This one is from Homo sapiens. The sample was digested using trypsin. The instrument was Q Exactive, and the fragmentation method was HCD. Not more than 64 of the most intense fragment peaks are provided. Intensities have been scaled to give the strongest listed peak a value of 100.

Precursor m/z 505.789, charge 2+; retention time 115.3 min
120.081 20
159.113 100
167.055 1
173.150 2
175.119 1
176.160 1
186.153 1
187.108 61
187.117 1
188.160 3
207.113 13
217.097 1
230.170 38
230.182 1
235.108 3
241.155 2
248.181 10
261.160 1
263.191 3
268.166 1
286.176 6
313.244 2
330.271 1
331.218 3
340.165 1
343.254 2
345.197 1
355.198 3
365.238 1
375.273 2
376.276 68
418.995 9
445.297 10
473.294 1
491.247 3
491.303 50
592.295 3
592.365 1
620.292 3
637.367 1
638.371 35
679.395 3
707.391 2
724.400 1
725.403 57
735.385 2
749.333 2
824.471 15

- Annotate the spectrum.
  y1 (376.276); y2 (491.303); y3 (638.371); y4 (725.403); y5 (824.471); b2 (187.108); b3 (286.176); y2-H2O (473.294); y4-H2O (707.391); b3-H2O (268.166); b4-H2O (355.198); a2 (159.113); int SF-CO (207.113); int SF-H2O (217.097); int SF (235.108); imm(F) (120.081); intact tag (230.170)

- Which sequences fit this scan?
  SVVSFDK[+229.1629]
Assignment confidence: 98%

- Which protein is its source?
  Scaffold attachment factor B1 (SAFB, Q15424), residues 601 to 607.